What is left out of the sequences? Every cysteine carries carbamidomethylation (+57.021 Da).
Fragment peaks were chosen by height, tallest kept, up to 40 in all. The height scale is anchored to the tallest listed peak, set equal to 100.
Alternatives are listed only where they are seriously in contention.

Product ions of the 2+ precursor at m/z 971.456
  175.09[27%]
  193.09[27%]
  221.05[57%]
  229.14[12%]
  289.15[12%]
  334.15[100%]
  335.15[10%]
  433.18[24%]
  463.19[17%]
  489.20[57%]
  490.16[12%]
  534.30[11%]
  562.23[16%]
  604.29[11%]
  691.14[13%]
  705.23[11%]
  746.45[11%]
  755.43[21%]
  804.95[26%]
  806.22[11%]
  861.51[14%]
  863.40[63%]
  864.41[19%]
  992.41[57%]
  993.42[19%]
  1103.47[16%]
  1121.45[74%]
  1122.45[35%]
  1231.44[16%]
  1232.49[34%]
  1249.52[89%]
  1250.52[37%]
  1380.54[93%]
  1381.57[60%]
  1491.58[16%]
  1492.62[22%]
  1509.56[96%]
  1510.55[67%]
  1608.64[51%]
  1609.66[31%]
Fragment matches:
b3+ 334.15
y12+ 1509.56
y11+ 1380.54
y10+ 1249.52
y9+ 1121.45
y12+ isotope 1510.55
y7+ 863.40
y11+ isotope 1381.57
b2+ 221.05
y8+ 992.41
y3+ 489.20
y13+ 1608.64
y10+ isotope 1250.52
y9+ isotope 1122.45
y10-NH3+ 1232.49
y13+ isotope 1609.66
y1+ 175.09
a2+ 193.09
y13++ 804.95
b4+ 433.18
y12-NH3+ 1492.62
y12++ 755.43
y7+ isotope 864.41
y8+ isotope 993.42
y10-H2O+ 1231.44
y12-H2O+ 1491.58
b5+ 562.23
y9-H2O+ 1103.47
y14++ 861.51
y11++ 691.14
y3+ isotope 490.16
a5+ 534.30
y5+ 705.23
y6+ 806.22
y4+ 604.29
y12-H2O++ 746.45
Best match: GYIVEMQEEGTTDWKR
ID confidence: secure, 99%
Formula: C84H128N22O29S; Bonds covered: 13 of 15; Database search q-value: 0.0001; Protein match: Titin (TTN, Q8WZ42); Taxon: Homo sapiens; Observed mass: 1940.897 Da; Stretches of unproven order: G1-Y2, W14-K15

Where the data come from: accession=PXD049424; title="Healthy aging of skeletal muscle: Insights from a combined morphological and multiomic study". The sample originates from Homo sapiens. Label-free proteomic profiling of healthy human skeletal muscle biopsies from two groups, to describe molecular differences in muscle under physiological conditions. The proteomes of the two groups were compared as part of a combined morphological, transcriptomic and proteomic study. Conditions of this sample: material: skeletal muscle biopsy; clinical group: healthy (no neuromuscular disorder); extract: whole tissue protein lysate, tryptic digest. The proteins underwent trypsin digestion. Instrument: Orbitrap Fusion Lumos; fragmentation: HCD. The fragment scans are low resolution (about ±0.5 m/z).